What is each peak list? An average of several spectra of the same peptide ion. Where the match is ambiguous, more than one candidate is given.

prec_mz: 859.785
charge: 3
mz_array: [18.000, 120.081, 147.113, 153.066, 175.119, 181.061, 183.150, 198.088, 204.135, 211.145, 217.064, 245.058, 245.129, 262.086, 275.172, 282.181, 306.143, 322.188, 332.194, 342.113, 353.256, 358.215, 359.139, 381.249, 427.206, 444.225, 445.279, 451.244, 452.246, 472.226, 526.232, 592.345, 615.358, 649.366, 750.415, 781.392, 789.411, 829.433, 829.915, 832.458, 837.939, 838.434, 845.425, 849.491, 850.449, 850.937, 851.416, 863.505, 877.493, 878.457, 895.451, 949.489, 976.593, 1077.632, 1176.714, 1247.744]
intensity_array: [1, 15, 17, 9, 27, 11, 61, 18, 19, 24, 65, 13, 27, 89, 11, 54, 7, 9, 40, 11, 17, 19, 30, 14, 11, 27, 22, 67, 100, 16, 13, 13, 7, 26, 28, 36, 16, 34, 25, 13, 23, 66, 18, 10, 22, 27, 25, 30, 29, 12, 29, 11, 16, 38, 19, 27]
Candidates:
#1 VCAVVNGESM[Oxidation]NPIAVTLLTGFLGAGK, good
Elemental formula: C113H189N29O35S2 | Calculated monoisotopic mass: 2576.3342 Da | Share of listed intensity explained: 29% | Backbone bonds with an ion: 12 of 25 | Order not shown by the fragments: V1-I13, A14-V15
Peak labels:
282.181	internal PIA
332.194	y4
1077.632	y11
863.505	y9
359.139	internal M[Oxidation]NP
750.415	y8
1247.744	y13
649.366	y7
445.279	y5
204.135	y2
147.113	y1
976.593	y10
472.226	internal M[Oxidation]NPI
120.081	F immonium
381.249	internal PIAV
592.345	y6
275.172	y3
306.143	internal TGF

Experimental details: The sample is from Escherichia coli. The data were collected using HCD fragmentation.